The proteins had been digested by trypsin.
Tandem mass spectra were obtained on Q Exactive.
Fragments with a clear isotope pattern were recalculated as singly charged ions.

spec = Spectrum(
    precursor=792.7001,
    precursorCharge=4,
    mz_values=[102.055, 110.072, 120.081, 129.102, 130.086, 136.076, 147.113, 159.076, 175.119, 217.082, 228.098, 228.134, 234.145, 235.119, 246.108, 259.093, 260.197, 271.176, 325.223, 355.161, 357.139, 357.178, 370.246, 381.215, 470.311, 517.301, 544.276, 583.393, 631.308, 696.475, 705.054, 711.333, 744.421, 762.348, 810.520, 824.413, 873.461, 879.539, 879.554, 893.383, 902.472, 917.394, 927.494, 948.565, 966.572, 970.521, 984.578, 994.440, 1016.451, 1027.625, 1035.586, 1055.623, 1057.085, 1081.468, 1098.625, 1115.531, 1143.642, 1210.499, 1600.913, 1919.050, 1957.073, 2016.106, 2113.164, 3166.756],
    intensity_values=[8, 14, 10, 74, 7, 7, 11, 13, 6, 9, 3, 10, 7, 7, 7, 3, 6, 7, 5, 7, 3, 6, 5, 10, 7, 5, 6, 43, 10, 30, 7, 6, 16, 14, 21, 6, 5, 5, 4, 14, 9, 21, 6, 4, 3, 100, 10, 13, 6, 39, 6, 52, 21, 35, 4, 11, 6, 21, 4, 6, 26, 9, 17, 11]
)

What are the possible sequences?
RISIIINSSAPPHTILNELKPEQVEQLK, very strong, 99%

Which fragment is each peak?
970.521 (y8), 129.102 (y1-H2O), 1055.623 (b10), 583.393 (b5), 1027.625 (a10), 696.475 (b6), 1957.073 (b18), 810.520 (b7), 1057.085 (y18++), 2113.164 (y18), 744.421 (y6), 110.072 (immonium H), 159.076 (internal-SA), 147.113 (y1), 228.134 (internal-IN), 984.578 (b9), 2016.106 (y17), 102.055 (immonium E), 130.086 (y1-NH3), 235.119 (internal-PH), 355.161 (internal-PEQ), 246.108 (internal-SSA), 705.054 (y18+++), 470.311 (b4), 1919.050 (y16), 357.178 (internal-LNE), 260.197 (y2), 711.333 (internal-PEQVEQ), 1035.586 (b19++), 370.246 (y3-H2O), 873.461 (y7), 879.539 (b8-H2O), 517.301 (y4), 1098.625 (y9), 1600.913 (b15), 228.098 (internal-SSA-H2O), 966.572 (b9-H2O)

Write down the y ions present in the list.
y1, y2, y4, y6, y7, y8, y9, y16, y17 and y18.

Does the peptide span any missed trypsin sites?
1, C-terminal to R1.